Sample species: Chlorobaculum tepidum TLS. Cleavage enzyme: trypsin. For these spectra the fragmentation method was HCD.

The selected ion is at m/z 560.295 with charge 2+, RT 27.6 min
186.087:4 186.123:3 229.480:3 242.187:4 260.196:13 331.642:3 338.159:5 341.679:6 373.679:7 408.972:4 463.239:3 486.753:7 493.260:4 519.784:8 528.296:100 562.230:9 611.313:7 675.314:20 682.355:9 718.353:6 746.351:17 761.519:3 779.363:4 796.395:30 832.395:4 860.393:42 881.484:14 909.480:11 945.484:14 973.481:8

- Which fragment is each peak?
  260.196 is y2; 562.230 is b4; 675.314 is b5; 338.159 is b5(2+); 746.351 is b6; 373.679 is b6(2+); 860.393 is b7; 973.481 is b8; 242.187 is y2-H2O; 611.313 is b5-CH4SO; 682.355 is b6-CH4SO; 796.395 is b7-CH4SO; 909.480 is b8-CH4SO; 718.353 is a6; 832.395 is a7; 945.484 is a8; 528.296 is parent-CH4SO(2+)

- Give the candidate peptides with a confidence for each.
    REEM[Oxidation]LANIK (very strong)

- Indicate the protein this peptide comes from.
  30S ribosomal protein S1 (rpsA, Q8KFN4), residues 173 to 181.

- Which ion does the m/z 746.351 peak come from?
  The m/z 746.351 peak is b6, meaning the first 6 residues (REEMLA), charge 1+.

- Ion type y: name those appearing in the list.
  y2.

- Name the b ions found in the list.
  b4, b5, b6, b7 and b8.